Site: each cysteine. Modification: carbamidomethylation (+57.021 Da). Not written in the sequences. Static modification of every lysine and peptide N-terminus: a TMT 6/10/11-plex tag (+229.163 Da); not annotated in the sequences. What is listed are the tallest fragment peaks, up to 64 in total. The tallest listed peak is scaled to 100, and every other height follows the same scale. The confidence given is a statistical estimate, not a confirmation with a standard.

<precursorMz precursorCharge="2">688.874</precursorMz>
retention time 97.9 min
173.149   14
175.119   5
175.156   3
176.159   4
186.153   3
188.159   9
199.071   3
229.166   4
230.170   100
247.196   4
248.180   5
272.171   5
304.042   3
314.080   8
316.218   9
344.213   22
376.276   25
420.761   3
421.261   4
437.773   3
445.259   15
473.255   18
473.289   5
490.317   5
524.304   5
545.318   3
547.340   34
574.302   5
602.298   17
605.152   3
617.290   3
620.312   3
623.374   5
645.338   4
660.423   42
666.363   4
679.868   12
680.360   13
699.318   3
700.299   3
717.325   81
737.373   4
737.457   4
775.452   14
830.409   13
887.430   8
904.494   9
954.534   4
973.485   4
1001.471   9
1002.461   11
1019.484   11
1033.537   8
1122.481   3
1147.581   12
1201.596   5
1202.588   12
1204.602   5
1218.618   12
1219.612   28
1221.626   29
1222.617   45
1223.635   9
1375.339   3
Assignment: NEEDIGNK (99%)
PTMs: only the fixed ones
Molecular formula: C52[13C]8H99N13[15N]2O21
Monoisotopic mass: 1375.7349 Da
Share of listed intensity explained: 61%
Bond coverage: 7 of 7
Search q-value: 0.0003
Protein match: RUN and FYVE domain-containing protein 2 (RUFY2, Q8WXA3)
Protein positions: 186-193
Neutral mass: 1375.733 Da
Annotation: y1 376.28 | y2 490.32 | y3 547.34 | y4 660.42 | y5 775.45 | y6 904.49 | y7 1033.54 | b1 344.21 | b2 473.26 | b3 602.30 | b4 717.33 | b5 830.41 | b6 887.43 | b7 1001.47 | y2-NH3 473.29 | b4-H2O 699.32 | b4-NH3 700.30 | a1 316.22 | a2 445.26 | a3 574.30 | a7 973.49 | parent-H2O^2 679.87 | parent-NH3^2 680.36 | whole tag 230.17

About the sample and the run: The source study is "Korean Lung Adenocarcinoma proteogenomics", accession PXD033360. organism=Homo sapiens. Enzyme: trypsin. Acquired on Q Exactive with HCD.